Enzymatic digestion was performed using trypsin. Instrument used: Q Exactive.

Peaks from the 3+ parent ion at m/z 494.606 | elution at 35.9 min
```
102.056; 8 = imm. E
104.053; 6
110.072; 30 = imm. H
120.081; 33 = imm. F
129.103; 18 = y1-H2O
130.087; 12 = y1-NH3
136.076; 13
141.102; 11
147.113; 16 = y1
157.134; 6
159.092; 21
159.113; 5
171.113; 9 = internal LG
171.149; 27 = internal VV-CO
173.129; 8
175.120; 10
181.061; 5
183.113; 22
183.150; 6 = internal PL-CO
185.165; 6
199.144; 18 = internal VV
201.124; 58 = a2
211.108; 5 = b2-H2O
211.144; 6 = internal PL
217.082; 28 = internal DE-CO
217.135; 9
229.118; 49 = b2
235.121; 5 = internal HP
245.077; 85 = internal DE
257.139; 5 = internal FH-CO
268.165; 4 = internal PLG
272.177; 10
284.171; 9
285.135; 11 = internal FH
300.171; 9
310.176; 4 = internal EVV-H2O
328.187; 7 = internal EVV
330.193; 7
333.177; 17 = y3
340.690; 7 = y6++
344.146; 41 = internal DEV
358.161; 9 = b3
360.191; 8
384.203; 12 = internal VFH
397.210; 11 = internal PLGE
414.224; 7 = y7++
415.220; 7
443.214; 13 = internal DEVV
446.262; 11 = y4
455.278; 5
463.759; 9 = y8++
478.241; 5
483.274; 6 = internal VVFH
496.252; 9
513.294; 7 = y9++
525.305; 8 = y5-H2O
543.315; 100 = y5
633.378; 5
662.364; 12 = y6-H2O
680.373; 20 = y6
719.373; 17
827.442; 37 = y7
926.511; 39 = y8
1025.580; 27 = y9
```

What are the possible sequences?
IDEVVVFHPLGEK [very strong, 99%]

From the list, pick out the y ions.
y1, y3, y4, y5, y6, y7, y8 and y9.

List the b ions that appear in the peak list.
b2 and b3.

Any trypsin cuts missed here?
None present.